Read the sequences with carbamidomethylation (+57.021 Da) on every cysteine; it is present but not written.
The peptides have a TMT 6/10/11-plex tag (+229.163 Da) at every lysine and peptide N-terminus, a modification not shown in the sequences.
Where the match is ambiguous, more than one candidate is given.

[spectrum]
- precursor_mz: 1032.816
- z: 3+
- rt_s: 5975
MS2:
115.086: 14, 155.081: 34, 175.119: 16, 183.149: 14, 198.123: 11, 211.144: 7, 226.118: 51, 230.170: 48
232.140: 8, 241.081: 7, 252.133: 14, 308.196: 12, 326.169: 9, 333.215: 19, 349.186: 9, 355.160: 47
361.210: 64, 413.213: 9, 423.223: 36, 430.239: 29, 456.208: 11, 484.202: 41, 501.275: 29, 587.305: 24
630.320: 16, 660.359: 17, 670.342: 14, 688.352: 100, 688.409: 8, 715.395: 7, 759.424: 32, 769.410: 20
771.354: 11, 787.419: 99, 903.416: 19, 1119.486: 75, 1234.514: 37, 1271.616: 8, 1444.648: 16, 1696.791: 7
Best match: MPETVPQEEMPGPPLN(deam)SESGEEAPTGR
P(correct): 0.99
Formula: C127[13C]4H207N32[15N]O49S2
Calculated mass: 3095.4266 Da
From protein: DNA-directed RNA polymerase I subunit RPA34 (POLR1G, O15446)
Position in protein: 472-498
Species: Homo sapiens
Matched peaks:
- 155.081: int. PG
- 175.119: y1
- 183.149: int. PL-28
- 198.123: int. PQ-28
- 211.144: int. PL
- 226.118: int. PQ
- 230.170: cleaved tag
- 232.140: y2
- 252.133: int. PGP
- 308.196: int. PPL
- 326.169: int. PLN(deam)
- 333.215: a1
- 349.186: int. PGPP
- 355.160: int. PQE
- 361.210: b1
- 413.213: y4-17
- 423.223: int. PPLN(deam)
- 430.239: y4
- 484.202: int. PQEE
- 501.275: y5
- 587.305: b3
- 630.320: y6
- 660.359: a4
- 670.342: b4-18
- 688.352: b4
- 759.424: a5
- 769.410: b5-18
- 771.354: y15^2
- 787.419: b5
- 903.416: y9
- 1119.486: y11
- 1234.514: y12
- 1444.648: y14

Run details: The sample originates from Homo sapiens. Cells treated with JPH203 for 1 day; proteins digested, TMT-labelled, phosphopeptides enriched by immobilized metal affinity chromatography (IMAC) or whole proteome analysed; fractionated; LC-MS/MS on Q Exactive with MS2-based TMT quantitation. Sample conditions: strain: KKU-100; material: biliary tract cancer cells; extract: whole proteome. Digestion was done with trypsin. Spectrometer: Q Exactive.